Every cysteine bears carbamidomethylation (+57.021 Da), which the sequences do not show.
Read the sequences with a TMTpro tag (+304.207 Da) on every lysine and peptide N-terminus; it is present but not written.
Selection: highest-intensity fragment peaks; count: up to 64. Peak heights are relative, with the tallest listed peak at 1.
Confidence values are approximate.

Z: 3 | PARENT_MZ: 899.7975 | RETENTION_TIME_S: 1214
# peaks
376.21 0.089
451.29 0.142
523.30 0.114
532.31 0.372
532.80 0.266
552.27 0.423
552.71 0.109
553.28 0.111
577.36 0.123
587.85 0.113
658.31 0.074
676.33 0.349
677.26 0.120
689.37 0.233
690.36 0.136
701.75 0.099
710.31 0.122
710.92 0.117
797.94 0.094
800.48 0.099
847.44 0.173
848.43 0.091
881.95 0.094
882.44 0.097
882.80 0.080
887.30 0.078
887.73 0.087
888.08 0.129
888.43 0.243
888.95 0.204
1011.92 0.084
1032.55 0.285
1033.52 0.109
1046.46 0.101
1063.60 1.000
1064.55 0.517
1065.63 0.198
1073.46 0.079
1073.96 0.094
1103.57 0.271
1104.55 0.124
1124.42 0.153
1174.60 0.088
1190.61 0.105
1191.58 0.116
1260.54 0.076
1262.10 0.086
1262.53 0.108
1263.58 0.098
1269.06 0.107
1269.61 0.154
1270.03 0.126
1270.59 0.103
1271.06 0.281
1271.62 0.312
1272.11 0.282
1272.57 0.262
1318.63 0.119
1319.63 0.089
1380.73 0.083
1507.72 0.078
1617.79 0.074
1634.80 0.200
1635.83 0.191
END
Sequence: ANSVGNGQASQTSQPNYHTK
Match confidence: secure
Modified residues: only the fixed ones
Molecular formula: C101[13C]14H183N31[15N]4O39
Monoisotopic mass: 2696.3763 Da
Mass error: -2.1 ppm
Matched intensity: 61%
Bonds covered: 14 of 19
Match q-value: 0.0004
Taxon: Homo sapiens
Measured neutral mass: 2696.371 Da
Order not shown by the fragments: N2-S3, G5-N6, G7-Q8, P15-Y17
Fragment assignments:
376.21	b1
451.29	y1
532.31	y11+++ or y6++
552.27	y2
577.36	b3
658.31	b4-H2O
676.33	b4
677.26	b4 isotope
689.37	y3
690.36	y3 isotope
710.31	b12++
797.94	y11++
847.44	b6
848.43	b6 isotope
887.30	b7-NH3
888.43	y13-H2O++
1011.92	y16++
1032.55	b8
1033.52	b8 isotope
1063.60	y6
1064.55	y6 isotope
1073.96	b18++
1103.57	b9
1124.42	b19++
1174.60	y7-NH3
1190.61	b10
1191.58	y7
1260.54	y8-H2O
1318.63	b11
1319.63	b11 isotope
1507.72	y10
1617.79	b14-NH3
1634.80	b14
1635.83	b14 isotope

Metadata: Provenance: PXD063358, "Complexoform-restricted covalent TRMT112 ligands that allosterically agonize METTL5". Derived from Homo sapiens. Chemical proteomic (activity-based protein profiling) study of bicyclopyrrolidine acrylamide stereoprobes to find proteins they engage stereoselectively in human cancer cells, leading to a TRMT112 ligand that acts only in the METTL5 complex. These runs are fractions of one TMT multiplex from protein-directed ABPP in Ramos cells pretreated with non-alkyne competitors or DMSO and then with stereomatched alkyne probes. Experimental condition: strain: Ramos; material: cells; extract: streptavidin enrichment of probe-labelled proteins (protein-directed ABPP); method: TMT multiplex, MS3, Orbitrap; multiplexed conditions: DMSO or competitors FWG-1A, FWG-1B, FWG-2A, FWG-2B (50 µM, 3 h) followed by alkyne probes FWG-3A, FWG-3B, FWG-4A, FWG-4B (10 µM, 1 h); fraction: 07. Digest: trypsin. How were the ions fragmented? By CID. Expect fragment mass errors of up to 0.5 m/z.